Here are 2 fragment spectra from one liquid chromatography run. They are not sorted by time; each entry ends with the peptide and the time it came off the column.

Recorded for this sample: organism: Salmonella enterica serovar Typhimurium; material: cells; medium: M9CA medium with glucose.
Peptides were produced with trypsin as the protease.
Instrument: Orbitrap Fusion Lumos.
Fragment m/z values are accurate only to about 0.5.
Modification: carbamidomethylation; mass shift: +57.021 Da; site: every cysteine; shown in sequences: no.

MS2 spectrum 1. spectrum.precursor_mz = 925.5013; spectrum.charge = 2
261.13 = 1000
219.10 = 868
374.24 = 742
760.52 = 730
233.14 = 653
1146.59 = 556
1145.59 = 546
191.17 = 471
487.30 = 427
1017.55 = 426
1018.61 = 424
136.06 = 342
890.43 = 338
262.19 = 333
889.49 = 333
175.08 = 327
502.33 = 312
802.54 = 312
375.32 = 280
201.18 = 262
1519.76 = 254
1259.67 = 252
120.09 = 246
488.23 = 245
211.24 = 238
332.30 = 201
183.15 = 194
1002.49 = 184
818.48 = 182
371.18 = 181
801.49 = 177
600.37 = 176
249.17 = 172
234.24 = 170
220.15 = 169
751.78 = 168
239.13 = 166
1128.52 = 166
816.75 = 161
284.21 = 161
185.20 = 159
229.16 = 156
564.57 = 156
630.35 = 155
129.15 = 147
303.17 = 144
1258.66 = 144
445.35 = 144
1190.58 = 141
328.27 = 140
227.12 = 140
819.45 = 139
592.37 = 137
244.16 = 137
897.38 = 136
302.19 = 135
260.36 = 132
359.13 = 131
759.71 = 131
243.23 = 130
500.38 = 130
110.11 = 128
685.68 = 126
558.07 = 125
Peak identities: y1 +R 175.08; y2 +Q 303.17; y3 +A 374.24; y4 +L 487.30; y5 +I 600.37; y6 +W[Dioxidation] 818.48; y7 +A 889.49; y7^2 445.35; y8 +Q 1017.55; y9 +Q 1145.59; y10 +I 1258.66; y14^2 890.43; b2 +AF 219.10; b3 +I 332.30; b5 +PY 592.37; y6-NH3 801.49; y9-NH3 1128.52; b2-H2O 201.18; a2 191.17; imm F 120.09; imm Y 136.06
Peptide matches:
1) AFIPYIQQAW[Dioxidation]ILAQR: 0.90
Recorded at 96.6 min

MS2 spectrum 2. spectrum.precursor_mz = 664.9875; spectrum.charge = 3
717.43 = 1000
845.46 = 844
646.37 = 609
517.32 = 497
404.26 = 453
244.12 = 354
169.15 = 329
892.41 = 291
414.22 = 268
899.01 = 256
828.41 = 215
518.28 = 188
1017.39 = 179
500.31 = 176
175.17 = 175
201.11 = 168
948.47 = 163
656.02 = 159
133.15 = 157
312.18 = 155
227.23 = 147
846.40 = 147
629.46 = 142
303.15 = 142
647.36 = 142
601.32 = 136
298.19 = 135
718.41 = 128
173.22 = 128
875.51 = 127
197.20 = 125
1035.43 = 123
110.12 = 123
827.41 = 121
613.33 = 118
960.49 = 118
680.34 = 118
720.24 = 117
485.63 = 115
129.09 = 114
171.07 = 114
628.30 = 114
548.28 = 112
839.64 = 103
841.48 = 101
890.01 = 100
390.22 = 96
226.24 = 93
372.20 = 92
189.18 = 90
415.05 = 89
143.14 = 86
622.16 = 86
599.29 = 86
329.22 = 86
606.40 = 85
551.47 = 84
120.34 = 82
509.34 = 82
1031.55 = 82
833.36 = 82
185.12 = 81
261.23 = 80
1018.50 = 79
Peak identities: y1 +R 175.17; y3 +TQ 404.26; y4 +I 517.32; y5 +E 646.37; y6 +A 717.43; y7 +Q 845.46; b2 +ST 189.18; b4 +NS 390.22; b7 +QSD 720.24; b8 +L 833.36; b9 +D 948.47; b10 +S 1035.43; y7-NH3 828.41; b2-H2O 171.07; b4-H2O 372.20; b10-H2O 1017.39; b10-H2O^2 509.34; b3 or y2 303.15; y4-NH3 or b5-H2O 500.31; y5 13C 647.36; y6 13C 718.41; y7 13C 846.40; b10-H2O 13C 1018.50
Peptide matches:
1) STNSQSDLDSIQAEITQR: 0.99
Recorded at 69.9 min